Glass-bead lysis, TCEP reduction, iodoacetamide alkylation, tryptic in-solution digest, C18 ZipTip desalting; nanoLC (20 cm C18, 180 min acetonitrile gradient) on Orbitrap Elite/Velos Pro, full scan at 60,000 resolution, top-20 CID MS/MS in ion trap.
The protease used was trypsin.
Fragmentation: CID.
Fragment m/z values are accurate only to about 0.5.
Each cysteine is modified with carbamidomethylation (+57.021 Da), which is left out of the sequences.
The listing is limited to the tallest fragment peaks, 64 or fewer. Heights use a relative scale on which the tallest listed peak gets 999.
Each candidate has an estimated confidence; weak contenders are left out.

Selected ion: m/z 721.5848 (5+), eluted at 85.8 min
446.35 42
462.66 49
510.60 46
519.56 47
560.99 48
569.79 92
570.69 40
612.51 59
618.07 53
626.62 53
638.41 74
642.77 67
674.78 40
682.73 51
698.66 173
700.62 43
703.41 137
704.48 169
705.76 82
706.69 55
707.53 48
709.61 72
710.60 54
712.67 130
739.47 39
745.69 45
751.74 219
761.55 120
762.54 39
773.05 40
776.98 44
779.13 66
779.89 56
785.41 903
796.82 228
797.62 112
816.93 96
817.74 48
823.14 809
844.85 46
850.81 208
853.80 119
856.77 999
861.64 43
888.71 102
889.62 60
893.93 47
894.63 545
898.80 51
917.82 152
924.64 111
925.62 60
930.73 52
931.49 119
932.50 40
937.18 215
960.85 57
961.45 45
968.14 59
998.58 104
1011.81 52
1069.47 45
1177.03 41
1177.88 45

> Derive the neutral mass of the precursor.
Applying (m/z − 1.00728) × 5 yields 3602.888 Da.

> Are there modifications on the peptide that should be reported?
Yes, it is modified: a heavy SILAC label on K2, a heavy SILAC label on K30 and a heavy SILAC label on K33.

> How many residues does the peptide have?
A total of 33 residues.

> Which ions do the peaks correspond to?
b10 2+	569.79
y12 2+	704.48
y21 3+	751.74
y13 2+	761.55
y22 3+	785.41
y23 3+	823.14
y15 2+	853.80
y24 3+	856.77
y25 3+	894.63
y17 2+	917.82
b8	924.64
b8 isotope	925.62
y26 3+	937.18
y18 2+	968.14

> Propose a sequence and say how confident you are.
{"MK(+8.01)DTQLAQITLTDDSTGAIANPIHLSTAYK(+8.01)HPK(+8.01)": 0.99}

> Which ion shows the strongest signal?
The ion y24 3+ accounts for m/z 856.77: the last 24 residues (TLTDDSTGAIANPIHLSTAYKHPK), charge 3+.

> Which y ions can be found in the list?
y12, y13, y15, y17, y18, y21, y22, y23, y24, y25 and y26.

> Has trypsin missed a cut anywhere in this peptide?
None.